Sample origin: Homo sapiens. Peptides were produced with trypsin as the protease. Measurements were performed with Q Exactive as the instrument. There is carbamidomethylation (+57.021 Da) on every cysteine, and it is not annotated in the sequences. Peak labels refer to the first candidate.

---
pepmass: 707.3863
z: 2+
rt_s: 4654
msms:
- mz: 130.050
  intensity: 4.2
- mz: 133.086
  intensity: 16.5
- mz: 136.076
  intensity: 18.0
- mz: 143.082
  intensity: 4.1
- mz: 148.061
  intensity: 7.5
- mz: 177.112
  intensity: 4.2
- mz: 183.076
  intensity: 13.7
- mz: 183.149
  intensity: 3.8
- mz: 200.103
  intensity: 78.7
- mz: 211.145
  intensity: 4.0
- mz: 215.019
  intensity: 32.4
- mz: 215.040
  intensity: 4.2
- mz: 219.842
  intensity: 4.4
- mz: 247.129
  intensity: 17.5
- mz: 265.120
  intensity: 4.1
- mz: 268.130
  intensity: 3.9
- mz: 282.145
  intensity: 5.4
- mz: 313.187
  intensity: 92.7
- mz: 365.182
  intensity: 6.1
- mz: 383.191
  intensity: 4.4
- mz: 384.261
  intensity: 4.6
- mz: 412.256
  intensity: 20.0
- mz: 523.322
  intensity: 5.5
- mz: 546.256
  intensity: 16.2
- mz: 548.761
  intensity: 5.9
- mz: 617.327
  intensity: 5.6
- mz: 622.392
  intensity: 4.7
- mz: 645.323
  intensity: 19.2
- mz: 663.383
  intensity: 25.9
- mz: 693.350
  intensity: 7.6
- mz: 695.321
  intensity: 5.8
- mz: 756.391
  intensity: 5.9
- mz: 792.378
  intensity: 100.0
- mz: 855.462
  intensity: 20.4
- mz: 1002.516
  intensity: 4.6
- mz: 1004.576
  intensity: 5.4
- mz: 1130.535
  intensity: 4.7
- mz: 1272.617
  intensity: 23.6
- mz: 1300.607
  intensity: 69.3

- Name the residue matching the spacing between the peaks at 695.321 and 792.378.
  Delta = 97.057; match: proline (P) (residue mass 97.053).

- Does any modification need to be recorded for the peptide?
  No, none to report.

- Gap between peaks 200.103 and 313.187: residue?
  Gap 113.084: leucine or isoleucine (L/I), residue mass 113.084.

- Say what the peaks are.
  148.061 -> y1, 247.129 -> y2, 695.321 -> y6, 792.378 -> y7, 1002.516 -> y9, 200.103 -> b2, 313.187 -> b3, 412.256 -> b4, 622.392 -> b6, 1004.576 -> b10, 130.050 -> y1-H2O, 183.076 -> b2-NH3, 384.261 -> a4, 183.149 -> int. PL-CO, 211.145 -> int. PL, 265.120 -> int. TY, 282.145 -> int. PPS, 383.191 -> int. PPST, 546.256 -> int. PPSTY, 645.323 -> int. PPSTYV, 136.076 -> Y immonium

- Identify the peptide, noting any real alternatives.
  AQLVPLPPSTYVE - high

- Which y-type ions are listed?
  y1, y2, y6, y7 and y9.